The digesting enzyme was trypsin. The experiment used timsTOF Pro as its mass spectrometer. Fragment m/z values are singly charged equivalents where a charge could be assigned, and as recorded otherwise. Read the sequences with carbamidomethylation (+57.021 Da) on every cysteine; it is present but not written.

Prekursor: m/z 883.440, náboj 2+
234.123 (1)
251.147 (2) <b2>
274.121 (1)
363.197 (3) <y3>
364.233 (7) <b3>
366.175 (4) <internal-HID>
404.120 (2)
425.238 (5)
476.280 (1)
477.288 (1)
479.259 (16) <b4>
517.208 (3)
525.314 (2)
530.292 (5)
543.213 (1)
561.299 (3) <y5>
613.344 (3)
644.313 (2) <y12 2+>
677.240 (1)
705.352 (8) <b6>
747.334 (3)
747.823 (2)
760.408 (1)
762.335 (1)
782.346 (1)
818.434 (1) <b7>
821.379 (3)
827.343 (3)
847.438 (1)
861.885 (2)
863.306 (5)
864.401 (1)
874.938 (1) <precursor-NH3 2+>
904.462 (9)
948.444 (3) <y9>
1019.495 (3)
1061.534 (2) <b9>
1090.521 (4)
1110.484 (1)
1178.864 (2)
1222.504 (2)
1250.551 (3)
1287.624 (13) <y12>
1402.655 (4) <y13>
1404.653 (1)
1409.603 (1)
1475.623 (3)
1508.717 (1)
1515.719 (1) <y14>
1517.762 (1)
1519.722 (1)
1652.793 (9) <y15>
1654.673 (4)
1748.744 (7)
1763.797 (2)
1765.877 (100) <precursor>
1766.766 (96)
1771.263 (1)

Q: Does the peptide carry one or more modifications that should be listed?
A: Nope.

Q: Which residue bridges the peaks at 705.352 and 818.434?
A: Gap of 113.082 observed, consistent with residue mass 113.084 for leucine or isoleucine (L/I).

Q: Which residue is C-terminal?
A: It is arginine (R).

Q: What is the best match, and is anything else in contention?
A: IHIDPEIQDGSPTTSR (firm, 99%)

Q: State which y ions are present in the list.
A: y3, y5, y9, y12, y13, y14 and y15.

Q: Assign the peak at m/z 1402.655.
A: The annotation at m/z 1402.655 is y13, which stands for the last 13 residues (DPEIQDGSPTTSR), charge 1+.

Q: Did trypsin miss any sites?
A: No missed sites.